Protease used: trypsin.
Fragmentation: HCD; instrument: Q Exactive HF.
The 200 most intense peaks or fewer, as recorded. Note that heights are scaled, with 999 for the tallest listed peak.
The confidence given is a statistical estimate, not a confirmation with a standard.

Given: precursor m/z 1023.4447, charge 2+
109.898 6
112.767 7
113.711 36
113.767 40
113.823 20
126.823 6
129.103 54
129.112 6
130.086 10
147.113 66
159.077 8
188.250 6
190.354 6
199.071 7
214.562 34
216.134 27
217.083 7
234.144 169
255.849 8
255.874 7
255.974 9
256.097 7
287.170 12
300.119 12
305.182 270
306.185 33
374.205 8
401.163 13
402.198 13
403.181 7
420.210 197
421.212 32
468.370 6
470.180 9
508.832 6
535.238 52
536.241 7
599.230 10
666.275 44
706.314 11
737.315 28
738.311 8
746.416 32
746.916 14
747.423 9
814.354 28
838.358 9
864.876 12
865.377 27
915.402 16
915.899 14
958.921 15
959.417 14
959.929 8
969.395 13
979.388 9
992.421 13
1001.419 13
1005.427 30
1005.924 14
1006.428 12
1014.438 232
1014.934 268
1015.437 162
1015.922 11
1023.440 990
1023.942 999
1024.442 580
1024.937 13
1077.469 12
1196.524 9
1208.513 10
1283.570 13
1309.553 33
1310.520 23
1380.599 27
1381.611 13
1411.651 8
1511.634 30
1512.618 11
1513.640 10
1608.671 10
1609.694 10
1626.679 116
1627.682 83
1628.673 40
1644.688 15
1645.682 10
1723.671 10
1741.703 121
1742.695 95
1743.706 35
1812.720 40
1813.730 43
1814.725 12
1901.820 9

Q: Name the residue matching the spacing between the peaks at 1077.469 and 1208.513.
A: Gap 131.044: methionine (M), residue mass 131.040.

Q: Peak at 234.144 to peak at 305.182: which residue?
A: gap=71.038; residue=alanine (A); residue mass=71.037

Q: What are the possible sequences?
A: ESTTSEQSARMTAMDN(deam)ASK
Assignment confidence: 99%

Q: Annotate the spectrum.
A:
129.103  y1-H2O+
129.112  Imm-R
130.086  y1-NH3+
147.113  y1+
159.077  internal SA
199.071  b2-H2O+
216.134  y2-H2O+
217.083  b2+
234.144  y2+
287.170  y3-H2O+
300.119  b3-H2O+
305.182  y3+
306.185  y3+ isotope
401.163  b4-H2O+
402.198  y4-H2O+
403.181  y4-NH3+
420.210  y4+
421.212  y4+ isotope
535.238  y5+
536.241  y5+ isotope
666.275  y6+
706.314  y13++
737.315  y7+
814.354  y15++
838.358  y8+
864.876  y16++
915.402  y17++
915.899  y17++ isotope
958.921  y18++
959.417  y18++ isotope
969.395  y9+
1014.438  precursor-H2O++
1014.934  precursor-H2O++ isotope
1015.437  precursor-H2O++ 2nd isotope
1023.440  precursor++
1023.942  precursor++ isotope
1024.442  precursor++ 2nd isotope
1024.937  precursor++ 3rd isotope
1077.469  b10+
1196.524  y11+
1208.513  b11+
1283.570  y12+
1309.553  b12+
1380.599  b13+
1381.611  b13+ isotope
1411.651  y13+
1511.634  b14+
1608.671  b15-H2O+
1609.694  y15-H2O+
1626.679  b15+
1627.682  b15+ isotope
1628.673  b15+ 2nd isotope
1723.671  b16-H2O+
1741.703  b16+
1742.695  b16+ isotope
1743.706  b16+ 2nd isotope
1812.720  b17+
1813.730  b17+ isotope
1814.725  b17+ 2nd isotope